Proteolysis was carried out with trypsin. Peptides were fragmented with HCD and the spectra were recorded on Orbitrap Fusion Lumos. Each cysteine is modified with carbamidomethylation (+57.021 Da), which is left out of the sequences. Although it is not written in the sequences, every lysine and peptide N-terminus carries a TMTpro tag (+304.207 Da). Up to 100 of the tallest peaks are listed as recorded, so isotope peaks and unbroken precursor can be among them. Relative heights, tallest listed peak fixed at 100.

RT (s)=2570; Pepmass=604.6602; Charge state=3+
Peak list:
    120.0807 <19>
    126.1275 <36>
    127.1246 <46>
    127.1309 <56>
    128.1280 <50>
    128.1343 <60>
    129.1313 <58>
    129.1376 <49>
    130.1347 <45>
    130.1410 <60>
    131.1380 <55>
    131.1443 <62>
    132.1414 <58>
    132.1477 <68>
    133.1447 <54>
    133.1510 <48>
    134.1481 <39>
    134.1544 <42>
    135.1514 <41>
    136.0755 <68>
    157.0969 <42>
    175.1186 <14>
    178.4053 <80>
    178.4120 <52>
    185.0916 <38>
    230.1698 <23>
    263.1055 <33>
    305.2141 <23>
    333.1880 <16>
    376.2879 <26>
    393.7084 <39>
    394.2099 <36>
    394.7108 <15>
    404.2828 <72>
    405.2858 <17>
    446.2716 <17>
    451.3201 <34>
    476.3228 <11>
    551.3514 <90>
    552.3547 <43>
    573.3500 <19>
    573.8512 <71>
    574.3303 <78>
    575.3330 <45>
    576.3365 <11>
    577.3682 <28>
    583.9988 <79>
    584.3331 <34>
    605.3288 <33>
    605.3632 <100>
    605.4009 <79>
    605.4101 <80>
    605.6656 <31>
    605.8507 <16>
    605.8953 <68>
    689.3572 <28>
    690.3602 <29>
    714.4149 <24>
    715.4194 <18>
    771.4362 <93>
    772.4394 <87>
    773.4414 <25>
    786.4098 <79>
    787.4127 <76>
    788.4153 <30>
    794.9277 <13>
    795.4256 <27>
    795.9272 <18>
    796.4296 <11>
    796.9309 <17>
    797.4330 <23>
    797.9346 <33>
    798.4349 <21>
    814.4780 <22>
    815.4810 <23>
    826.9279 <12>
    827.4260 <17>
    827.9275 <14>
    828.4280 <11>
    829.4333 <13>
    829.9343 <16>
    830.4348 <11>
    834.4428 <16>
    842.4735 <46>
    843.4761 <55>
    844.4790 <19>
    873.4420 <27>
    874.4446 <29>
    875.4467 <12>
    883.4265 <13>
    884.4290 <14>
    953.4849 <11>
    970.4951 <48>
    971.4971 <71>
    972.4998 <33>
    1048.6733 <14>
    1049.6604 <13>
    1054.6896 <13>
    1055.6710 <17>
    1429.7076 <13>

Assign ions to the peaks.
175.1186 [y1], 333.1880 [y3], 446.2716 [y4], 574.3303 [y6], 689.3572 [y7], 786.4098 [y8], 393.7084 [y8^2+], 873.4420 [y9], 970.4951 [y10], 404.2828 [b1], 551.3514 [b2], 714.4149 [b3], 771.4362 [b4], 842.4735 [b5], 376.2879 [a1], 814.4780 [a5], 120.0807 [Imm-F], 136.0755 [Imm-Y], 305.2141 [whole tag], 126.1275 [reporter], 127.1246 [reporter], 127.1309 [reporter], 128.1280 [reporter], 128.1343 [reporter], 129.1313 [reporter], 129.1376 [reporter], 130.1347 [reporter], 130.1410 [reporter], 131.1380 [reporter], 131.1443 [reporter], 132.1414 [reporter], 132.1477 [reporter], 133.1447 [reporter], 133.1510 [reporter], 134.1481 [reporter], 134.1544 [reporter], 135.1514 [reporter], 394.2099 [y8^2+ isotope], 394.7108 [y8^2+ 2nd isotope], 405.2858 [b1 isotope], 552.3547 [b2 isotope], 575.3330 [y6 isotope], 576.3365 [y6 2nd isotope], 715.4194 [b3 isotope], 772.4394 [b4 isotope], 773.4414 [b4 2nd isotope], 787.4127 [y8 isotope], 788.4153 [y8 2nd isotope], 874.4446 [y9 isotope], 875.4467 [y9 2nd isotope]

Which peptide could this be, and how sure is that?
VFYGAPSPDGALGTR (0.99)

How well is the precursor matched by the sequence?
Calculated m/z: 604.6586; error: +2.7 ppm.

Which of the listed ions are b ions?
b1, b2, b3, b4 and b5.